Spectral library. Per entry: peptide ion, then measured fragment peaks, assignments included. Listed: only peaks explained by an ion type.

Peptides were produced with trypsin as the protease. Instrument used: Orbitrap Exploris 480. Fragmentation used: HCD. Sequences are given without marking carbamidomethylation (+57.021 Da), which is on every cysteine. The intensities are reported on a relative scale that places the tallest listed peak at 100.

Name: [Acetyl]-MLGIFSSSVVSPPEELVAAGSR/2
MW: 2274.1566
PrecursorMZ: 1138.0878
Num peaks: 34
120.081 3 imm. F
175.119 3 y1
262.150 2 y2
287.142 6 b2
319.172 11 y3
344.164 47 b3
390.209 4 y4
429.252 8 a4
457.247 66 b4
461.247 9 y5
560.316 2 y6
563.297 2 y11^2
604.315 32 b5
656.340 2 y13^2
665.347 3 PPEELV internal
691.349 23 b6
760.370 15 b7-H2O
802.435 2 y8
847.397 8 b8-H2O
946.468 18 b9-H2O
1028.542 5 y10
1063.547 3 b10
1107.573 2 y11-H2O
1108.559 2 y11-NH3
1125.589 100 y11
1129.565 2 prec-NH3^2
1132.564 2 b11-H2O
1195.604 2 y12-NH3
1212.621 69 y12
1311.691 55 y13
1410.755 11 y14
1497.785 11 y15
1584.825 7 y16
1671.854 8 y17
Certainty: confident, 99%

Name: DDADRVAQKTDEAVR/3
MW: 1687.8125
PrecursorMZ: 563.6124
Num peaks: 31
101.071 19 imm. Q
102.055 29 imm. E
175.119 30 y1
199.072 6 TD-H2O internal
203.066 18 a2
217.082 10 TD internal
231.061 24 b2
345.225 13 y3
345.675 7 y6^2
409.723 14 y7^2
464.747 6 y8-H2O^2
465.241 8 y8-NH3^2
474.268 31 y4
486.928 23 y13^3
525.272 16 y14^3
525.604 18 y14^3 isotope
541.768 5 b10-H2O^2
550.771 16 b10^2
573.223 9 b5
589.295 52 y5
608.288 10 b11^2
690.343 100 y6
694.366 12 y12^2
721.381 8 y13-NH3^2
729.887 28 y13^2
743.332 36 b7
787.402 5 y14^2
818.439 25 y7
843.401 7 a8
871.392 54 b8
999.489 14 b9
Certainty: confident, 99%

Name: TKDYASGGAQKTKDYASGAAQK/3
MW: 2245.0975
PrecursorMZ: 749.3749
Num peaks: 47
101.071 5 imm. Q
129.102 100 y1-H2O
147.113 12 y1
212.140 11 b2-H2O
230.150 37 b2
257.161 3 y2-H2O
258.144 5 y2-NH3
275.172 5 y2
327.167 4 b3-H2O
345.177 19 b3
346.207 4 y3
474.267 3 y5
480.245 3 a4
508.241 6 b4
519.767 3 y10^2
561.296 8 y6
570.291 3 y11^2
579.276 7 b5
604.797 5 b12^2
632.340 7 y7
634.340 4 y12^2
666.314 4 b6
668.849 8 b13^2
715.693 13 y21^3
726.355 7 b14^2
743.371 11 prec-H2O^3
743.701 24 prec-NH3^3
762.395 5 y15^2
790.909 10 y16^2
795.400 11 y8
834.422 35 y17^2
843.406 3 b16^2
851.396 3 b9
869.939 34 y18^2
910.425 14 y9
942.952 4 y19-NH3^2
950.963 3 b19^2
951.471 36 y19^2
979.442 5 b10
986.477 9 b20^2
999.979 7 y20-H2O^2
1000.469 7 y20-NH3^2
1008.987 92 y20^2
1038.527 6 y10
1050.510 9 b21^2
1107.560 5 b11
1139.570 8 y11
Certainty: confident, 99%

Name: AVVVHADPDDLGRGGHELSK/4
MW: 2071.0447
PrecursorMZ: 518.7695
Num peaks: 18
102.055 16 imm. E
110.072 35 imm. H
129.103 78 y1-H2O
143.118 100 a2
147.113 22 y1
171.113 28 b2
234.145 12 y2
336.202 12 VVH internal
527.291 14 y10^2
568.610 78 y16^3
584.810 13 y11^2
601.631 21 y17^3
634.654 50 y18^3
667.679 16 y19^3
690.849 43 y13^2
748.361 14 y14^2
783.882 35 y15^2
852.413 17 y16^2
Certainty: confident, 99%

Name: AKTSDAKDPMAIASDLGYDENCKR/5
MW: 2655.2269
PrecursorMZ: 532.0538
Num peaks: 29
102.055 17 imm. E
136.076 24 imm. Y
157.134 11 AI-CO internal
175.119 15 y1
185.128 8 AI internal
200.140 20 b2
256.093 10 SDA-H2O internal
274.103 11 SDA internal
411.181 12 y6^2
457.733 11 b9^2
492.714 17 y7^2
503.244 9 b5
521.221 86 y8^2
523.248 51 b10^2
549.767 10 b11-H2O^2
558.772 100 b11^2
577.292 11 y4
577.766 49 y9^2
615.314 30 b12^2
635.280 29 y10^2
678.797 59 y11^2
705.308 17 y12-H2O^2
706.328 20 y5
714.315 55 y12^2
751.862 13 b15^2
821.358 31 y6
984.421 11 y7
1041.444 31 y8
1116.537 9 b11
Certainty: confident, 99%

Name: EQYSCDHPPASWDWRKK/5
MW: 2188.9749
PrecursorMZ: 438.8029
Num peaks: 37
102.055 38 a1
110.072 21 imm. H
129.103 45 y1-H2O
130.086 12 y1-NH3
133.043 21 imm. C(cam)
136.076 100 imm. Y
147.113 18 y1
159.092 36 imm. W
223.109 8 YS-CO internal
225.097 8 DH-CO internal
240.098 33 b2-H2O
246.124 15 SW-CO internal
251.103 7 YS internal
253.093 16 DH internal
258.109 17 b2
274.119 8 SW internal
309.198 39 y4^2
366.711 16 y5^2
403.162 11 b3-H2O
413.125 9 CDH internal
421.171 7 b3
424.232 8 y10^3
451.238 9 y6-NH3^2
459.752 25 y6^2
460.662 7 b7^2
494.264 7 y7-H2O^2
494.763 7 y7-H2O^2 isotope
503.268 50 y7^2
538.787 8 y8^2
561.602 19 y13^3
587.312 13 y9^2
590.611 9 y14^3
590.944 11 y14^3 isotope
617.388 20 y4
626.832 13 y10-H2O^2
635.839 49 y10^2
732.417 22 y5
Certainty: confident, 99%